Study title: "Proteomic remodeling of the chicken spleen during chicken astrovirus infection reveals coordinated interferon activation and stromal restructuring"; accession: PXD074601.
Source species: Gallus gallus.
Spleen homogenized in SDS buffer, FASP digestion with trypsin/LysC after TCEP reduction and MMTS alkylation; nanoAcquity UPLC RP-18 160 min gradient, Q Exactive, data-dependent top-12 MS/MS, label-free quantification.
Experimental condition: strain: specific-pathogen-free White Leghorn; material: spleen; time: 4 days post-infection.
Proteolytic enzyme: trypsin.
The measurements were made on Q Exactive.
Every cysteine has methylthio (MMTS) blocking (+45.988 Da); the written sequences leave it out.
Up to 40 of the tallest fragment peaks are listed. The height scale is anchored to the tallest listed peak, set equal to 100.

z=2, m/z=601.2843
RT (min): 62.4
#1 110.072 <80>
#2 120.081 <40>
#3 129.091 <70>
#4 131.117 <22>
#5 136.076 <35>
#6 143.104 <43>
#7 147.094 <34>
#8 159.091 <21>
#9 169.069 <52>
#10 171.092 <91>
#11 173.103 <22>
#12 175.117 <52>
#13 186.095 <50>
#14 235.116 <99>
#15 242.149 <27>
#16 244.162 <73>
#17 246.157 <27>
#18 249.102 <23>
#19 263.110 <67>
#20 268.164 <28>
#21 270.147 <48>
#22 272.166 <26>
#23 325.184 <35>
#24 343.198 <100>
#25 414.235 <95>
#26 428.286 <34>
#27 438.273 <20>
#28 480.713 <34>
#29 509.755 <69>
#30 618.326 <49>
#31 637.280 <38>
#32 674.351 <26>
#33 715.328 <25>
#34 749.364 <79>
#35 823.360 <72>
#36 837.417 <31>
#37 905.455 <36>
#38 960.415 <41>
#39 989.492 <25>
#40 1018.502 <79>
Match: LQHWMEAMR
Posterior probability: 99%
Modifications: none
Theoretical neutral mass: 1200.5532 Da
Precursor error: +0.7 ppm
Share of listed intensity explained: 19%
Bond coverage: 4 of 8
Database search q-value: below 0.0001
Protein's organism: Gallus gallus
Neutral mass: 1200.554 Da
Order not shown by the fragments: L1-Q2, M5-M8
Marked peaks: {"imm H": 110.07, "imm W": 159.09, "y1": 175.12, "b2": 242.15, "y7²⁺": 480.71, "y5": 637.28, "y6": 823.36, "y7": 960.42}